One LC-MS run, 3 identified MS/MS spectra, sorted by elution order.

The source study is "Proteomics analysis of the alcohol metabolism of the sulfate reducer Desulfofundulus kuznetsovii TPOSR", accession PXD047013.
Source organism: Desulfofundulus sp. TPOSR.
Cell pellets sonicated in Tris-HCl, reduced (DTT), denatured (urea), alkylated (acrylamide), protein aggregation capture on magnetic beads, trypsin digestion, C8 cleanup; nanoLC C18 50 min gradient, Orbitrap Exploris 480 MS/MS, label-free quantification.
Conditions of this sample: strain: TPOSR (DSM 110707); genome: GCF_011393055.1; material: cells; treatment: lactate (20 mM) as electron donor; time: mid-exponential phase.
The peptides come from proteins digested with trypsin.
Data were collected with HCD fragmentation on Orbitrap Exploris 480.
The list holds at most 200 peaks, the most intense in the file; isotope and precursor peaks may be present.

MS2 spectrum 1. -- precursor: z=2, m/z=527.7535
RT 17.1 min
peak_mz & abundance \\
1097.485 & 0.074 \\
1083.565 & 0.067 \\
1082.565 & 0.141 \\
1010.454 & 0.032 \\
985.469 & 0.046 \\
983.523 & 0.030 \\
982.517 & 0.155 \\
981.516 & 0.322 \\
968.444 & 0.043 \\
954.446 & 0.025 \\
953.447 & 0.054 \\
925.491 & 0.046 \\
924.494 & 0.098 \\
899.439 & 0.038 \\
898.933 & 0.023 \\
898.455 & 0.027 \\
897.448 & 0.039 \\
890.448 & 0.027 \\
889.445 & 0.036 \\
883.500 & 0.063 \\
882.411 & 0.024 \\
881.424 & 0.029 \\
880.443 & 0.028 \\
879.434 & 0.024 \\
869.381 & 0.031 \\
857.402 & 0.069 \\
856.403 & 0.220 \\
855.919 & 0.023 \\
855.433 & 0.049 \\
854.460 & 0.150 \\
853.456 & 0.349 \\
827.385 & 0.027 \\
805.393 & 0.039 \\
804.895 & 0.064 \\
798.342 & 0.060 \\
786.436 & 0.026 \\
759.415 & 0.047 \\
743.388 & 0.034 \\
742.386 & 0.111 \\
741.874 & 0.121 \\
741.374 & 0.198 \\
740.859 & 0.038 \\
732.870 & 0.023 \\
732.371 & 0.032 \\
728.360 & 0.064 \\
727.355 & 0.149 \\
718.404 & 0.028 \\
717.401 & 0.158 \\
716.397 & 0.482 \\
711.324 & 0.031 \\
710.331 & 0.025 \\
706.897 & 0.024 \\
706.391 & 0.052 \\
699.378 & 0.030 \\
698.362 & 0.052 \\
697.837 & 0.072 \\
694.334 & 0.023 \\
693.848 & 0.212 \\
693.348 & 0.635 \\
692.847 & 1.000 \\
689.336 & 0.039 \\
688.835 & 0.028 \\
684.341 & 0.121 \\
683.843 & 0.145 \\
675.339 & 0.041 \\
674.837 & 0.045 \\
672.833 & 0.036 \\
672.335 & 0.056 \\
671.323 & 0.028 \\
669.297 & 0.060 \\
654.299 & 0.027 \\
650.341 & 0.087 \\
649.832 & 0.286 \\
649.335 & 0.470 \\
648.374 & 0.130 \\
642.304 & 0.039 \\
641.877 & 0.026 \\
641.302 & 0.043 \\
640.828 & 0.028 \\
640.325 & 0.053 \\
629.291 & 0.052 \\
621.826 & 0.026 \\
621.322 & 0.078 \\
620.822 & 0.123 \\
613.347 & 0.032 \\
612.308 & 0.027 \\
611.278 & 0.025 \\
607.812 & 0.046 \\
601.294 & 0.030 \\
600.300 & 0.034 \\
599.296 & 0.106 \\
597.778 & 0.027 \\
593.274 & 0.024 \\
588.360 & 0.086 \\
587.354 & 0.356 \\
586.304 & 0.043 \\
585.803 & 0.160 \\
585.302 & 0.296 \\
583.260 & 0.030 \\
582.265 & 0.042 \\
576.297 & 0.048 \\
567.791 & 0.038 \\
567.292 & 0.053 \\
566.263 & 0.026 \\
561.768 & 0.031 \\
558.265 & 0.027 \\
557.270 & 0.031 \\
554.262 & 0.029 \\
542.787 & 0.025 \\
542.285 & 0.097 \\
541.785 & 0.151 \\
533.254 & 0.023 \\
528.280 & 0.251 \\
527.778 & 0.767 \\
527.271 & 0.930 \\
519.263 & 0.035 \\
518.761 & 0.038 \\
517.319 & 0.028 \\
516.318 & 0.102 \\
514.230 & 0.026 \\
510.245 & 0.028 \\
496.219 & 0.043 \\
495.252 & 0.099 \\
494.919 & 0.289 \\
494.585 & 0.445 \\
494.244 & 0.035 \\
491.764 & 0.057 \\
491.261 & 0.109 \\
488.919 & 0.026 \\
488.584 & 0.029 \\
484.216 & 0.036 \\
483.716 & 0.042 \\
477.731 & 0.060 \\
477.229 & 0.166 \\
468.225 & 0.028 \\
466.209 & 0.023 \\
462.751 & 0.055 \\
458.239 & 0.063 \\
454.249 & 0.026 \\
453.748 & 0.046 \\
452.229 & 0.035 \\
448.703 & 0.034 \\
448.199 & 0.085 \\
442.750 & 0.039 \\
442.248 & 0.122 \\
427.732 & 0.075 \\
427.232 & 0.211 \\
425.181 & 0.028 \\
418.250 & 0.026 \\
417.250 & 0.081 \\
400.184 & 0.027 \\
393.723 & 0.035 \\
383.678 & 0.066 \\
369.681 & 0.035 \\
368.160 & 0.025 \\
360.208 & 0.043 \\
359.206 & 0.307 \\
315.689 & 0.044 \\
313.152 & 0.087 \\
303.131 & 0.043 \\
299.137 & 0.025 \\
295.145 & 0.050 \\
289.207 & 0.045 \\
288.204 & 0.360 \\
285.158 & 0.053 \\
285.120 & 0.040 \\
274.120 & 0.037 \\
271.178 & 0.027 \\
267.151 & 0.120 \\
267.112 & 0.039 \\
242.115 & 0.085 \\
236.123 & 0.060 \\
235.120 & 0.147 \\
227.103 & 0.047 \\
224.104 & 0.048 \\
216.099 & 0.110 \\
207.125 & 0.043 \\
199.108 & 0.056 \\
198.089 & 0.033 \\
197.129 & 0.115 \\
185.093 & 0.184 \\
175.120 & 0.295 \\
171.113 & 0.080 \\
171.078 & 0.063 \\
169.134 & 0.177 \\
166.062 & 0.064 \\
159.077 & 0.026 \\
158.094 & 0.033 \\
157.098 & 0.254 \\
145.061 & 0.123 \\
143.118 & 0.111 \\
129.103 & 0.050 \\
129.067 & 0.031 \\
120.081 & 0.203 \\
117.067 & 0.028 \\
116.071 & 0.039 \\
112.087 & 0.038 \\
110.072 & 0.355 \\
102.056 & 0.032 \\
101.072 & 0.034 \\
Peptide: TPEQFNYR (prob. 0.90)
Fragment annotation:
101.07	Imm-Q
102.06	Imm-E
112.09	Imm-R-NH3
120.08	Imm-F
158.09	y1-NH3
171.11	a2
175.12	y1
199.11	b2
452.23	y3
468.23	y7-H2O^2
477.23	y7^2
477.73	y7^2 iso1
582.27	y4-NH3
599.30	y4
600.30	y4 iso1
710.33	y5-NH3
727.36	y5
728.36	y5 iso1
856.40	y6
857.40	y6 iso1
953.45	y7
954.45	y7 iso1

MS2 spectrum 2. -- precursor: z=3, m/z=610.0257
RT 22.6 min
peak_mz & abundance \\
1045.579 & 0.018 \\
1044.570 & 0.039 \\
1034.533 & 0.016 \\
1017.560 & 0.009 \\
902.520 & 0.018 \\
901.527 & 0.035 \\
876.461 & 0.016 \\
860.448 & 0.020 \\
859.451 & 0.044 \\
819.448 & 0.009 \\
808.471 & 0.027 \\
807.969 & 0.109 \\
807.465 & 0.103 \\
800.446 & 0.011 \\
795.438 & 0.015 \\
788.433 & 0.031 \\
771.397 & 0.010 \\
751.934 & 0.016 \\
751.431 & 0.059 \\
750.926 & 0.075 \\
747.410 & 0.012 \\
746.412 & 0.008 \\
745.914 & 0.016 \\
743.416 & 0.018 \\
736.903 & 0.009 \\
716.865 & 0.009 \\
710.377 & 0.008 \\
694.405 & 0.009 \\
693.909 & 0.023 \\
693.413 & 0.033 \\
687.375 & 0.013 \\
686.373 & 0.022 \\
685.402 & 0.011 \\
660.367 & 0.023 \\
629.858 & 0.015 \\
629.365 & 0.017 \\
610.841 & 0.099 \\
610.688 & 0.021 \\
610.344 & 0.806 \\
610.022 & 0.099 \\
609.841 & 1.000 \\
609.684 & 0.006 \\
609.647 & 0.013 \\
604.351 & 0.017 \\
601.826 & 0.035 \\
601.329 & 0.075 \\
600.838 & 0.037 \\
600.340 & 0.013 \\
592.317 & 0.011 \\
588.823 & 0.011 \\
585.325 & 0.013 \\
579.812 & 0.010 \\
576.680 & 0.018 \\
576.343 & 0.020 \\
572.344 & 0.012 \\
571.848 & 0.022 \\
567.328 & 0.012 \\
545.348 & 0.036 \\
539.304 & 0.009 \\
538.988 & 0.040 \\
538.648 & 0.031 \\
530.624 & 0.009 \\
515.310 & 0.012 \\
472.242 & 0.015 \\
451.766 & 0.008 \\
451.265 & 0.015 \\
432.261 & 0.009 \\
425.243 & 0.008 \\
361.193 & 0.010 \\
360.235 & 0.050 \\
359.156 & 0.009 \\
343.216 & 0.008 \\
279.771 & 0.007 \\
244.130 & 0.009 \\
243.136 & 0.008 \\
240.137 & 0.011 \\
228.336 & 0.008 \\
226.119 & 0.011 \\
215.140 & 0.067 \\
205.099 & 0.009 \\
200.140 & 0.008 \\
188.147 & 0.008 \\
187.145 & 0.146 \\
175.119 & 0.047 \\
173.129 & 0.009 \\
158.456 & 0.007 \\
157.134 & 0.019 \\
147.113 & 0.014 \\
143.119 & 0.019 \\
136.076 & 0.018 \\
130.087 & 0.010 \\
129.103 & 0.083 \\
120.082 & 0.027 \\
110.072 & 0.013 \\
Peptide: TLIDKDLKLQDLREK (prob. 0.99)
Fragment annotation:
129.10	y1-H2O
130.09	y1-NH3
147.11	y1
187.15	a2
188.15	a2 iso1
215.14	b2
244.13	int. DK
359.16	int. DKD
425.24	b4-H2O
432.26	y3
451.27	y7^2
451.77	y7^2 iso1
472.24	int. IDKD
515.31	y8^2
538.65	y13^3
545.35	y4
571.85	y9^2
576.34	b10-NH3^2
604.35	parent-NH3^3
610.02	parent^3
629.37	y10^2
660.37	y5
686.37	b6
687.38	b6 iso1
693.41	y11^2
693.91	y11^2 iso1
694.41	y11^2 iso2
750.93	y12^2
751.43	y12^2 iso1
751.93	y12^2 iso2
771.40	y6-NH3
788.43	y6
807.47	y13^2
807.97	y13^2 iso1
808.47	y13^2 iso2
901.53	y7

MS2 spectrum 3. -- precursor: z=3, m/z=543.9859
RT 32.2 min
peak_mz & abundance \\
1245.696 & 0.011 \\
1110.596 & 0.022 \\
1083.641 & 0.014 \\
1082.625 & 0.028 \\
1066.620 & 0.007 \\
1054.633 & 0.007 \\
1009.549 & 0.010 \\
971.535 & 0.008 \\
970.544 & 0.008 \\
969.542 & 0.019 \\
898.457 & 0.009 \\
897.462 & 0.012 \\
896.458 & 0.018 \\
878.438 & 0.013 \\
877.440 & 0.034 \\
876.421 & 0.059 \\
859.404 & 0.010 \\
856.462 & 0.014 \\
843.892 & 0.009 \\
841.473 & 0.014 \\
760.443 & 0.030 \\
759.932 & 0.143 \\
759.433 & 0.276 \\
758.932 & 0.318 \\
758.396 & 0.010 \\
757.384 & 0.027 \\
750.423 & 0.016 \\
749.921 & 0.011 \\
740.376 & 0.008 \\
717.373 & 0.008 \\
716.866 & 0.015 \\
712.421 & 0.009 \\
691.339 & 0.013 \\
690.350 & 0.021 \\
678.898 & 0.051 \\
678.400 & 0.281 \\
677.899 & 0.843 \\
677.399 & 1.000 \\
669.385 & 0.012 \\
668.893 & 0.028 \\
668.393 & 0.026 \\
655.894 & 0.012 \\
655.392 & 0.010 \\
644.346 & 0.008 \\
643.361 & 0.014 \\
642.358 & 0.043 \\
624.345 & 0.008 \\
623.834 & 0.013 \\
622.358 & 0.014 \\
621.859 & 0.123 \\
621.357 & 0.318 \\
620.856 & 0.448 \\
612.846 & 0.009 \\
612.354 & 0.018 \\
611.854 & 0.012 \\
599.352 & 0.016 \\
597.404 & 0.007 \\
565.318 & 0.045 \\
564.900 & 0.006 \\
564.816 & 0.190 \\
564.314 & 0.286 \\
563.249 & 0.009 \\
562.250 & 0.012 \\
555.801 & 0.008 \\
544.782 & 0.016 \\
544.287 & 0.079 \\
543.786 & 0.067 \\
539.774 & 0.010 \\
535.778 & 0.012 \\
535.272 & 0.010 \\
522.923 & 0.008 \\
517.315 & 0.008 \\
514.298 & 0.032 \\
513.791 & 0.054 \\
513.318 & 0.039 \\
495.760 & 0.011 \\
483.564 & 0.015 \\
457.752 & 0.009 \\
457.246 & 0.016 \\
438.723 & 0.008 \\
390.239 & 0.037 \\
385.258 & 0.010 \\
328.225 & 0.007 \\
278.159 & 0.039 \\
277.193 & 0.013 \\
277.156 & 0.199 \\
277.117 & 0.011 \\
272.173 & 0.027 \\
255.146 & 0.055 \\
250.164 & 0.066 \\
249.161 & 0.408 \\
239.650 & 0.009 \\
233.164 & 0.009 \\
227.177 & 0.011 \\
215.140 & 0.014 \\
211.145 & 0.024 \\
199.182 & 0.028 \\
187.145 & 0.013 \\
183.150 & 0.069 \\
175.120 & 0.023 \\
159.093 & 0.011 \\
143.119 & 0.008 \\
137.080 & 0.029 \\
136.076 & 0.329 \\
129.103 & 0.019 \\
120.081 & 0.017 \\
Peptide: LYLLTLRDEGALPR (prob. 0.99)
Fragment annotation:
136.08	Imm-Y
137.08	Imm-Y iso1
175.12	y1
183.15	int. LP-CO
187.15	int. LT-CO
199.18	int. LL-CO
211.15	int. LP
215.14	int. LT
227.18	int. LL
249.16	a2
250.16	a2 iso1
255.15	y2-NH3
272.17	y2
277.16	b2
278.16	b2 iso1
328.23	int. LLT
385.26	y3
390.24	b3
457.25	y8^2
457.75	y8^2 iso1
513.32	y5
513.79	y9^2
555.80	y10-NH3^2
564.31	y10^2
564.82	y10^2 iso1
565.32	y10^2 iso2
611.85	y11-H2O^2
620.86	y11^2
621.36	y11^2 iso1
621.86	y11^2 iso2
622.36	y11^2 iso3
624.35	y6-H2O
642.36	y6
643.36	y6 iso1
668.39	y12-H2O^2
668.89	y12-NH3^2
677.40	y12^2
677.90	y12^2 iso1
678.40	y12^2 iso2
678.90	y12^2 iso3
749.92	y13-H2O^2
750.42	y13-NH3^2
757.38	y7
758.93	y13^2
759.43	y13^2 iso1
759.93	y13^2 iso2
896.46	y8-NH3
897.46	y8-NH3 iso1
1009.55	y9-NH3
1110.60	y10-NH3
1245.70	b11